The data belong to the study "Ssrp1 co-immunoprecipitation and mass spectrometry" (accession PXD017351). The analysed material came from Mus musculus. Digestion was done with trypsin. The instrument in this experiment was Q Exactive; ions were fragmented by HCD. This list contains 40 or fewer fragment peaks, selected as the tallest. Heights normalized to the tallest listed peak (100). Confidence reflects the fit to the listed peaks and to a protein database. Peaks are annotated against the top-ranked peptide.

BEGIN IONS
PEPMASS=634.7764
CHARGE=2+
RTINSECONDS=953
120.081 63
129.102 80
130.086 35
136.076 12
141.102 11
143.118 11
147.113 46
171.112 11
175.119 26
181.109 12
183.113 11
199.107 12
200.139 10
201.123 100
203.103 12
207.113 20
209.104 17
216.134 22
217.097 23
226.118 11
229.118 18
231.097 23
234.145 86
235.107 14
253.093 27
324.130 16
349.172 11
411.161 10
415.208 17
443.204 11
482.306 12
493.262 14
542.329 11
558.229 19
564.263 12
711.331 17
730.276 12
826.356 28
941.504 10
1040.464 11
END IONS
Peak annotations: immonium F = 120.081, y1-H2O = 129.102, y1-NH3 = 130.086, y1 = 147.113, internal AH-CO = 181.109, a2 = 207.113, internal AH = 209.104, y2-H2O = 216.134, b2-H2O = 217.097, y2 = 234.145, b2 = 235.107, internal HD = 253.093, internal AHD = 324.130, y3 = 349.172, internal SAHD = 411.161, a4 = 415.208, b4 = 443.204, b5 = 558.229, y5 = 564.263, y6 = 711.331, y7 = 826.356
Interpretation: FSAHDFTNDSK
Estimated confidence: 0.90
Other contenders: none
Modified residues: none; Molecular formula: C55H77N15O20; Calculated monoisotopic mass: 1267.5469 Da; Error: -6.8 ppm; Explained intensity: 64%; Bonds covered: 7 of 10; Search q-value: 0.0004; Protein's organism: Mus musculus; Precursor neutral mass: 1267.538 Da; Order not shown by the fragments: F1-S2, A3-H4, T7-N8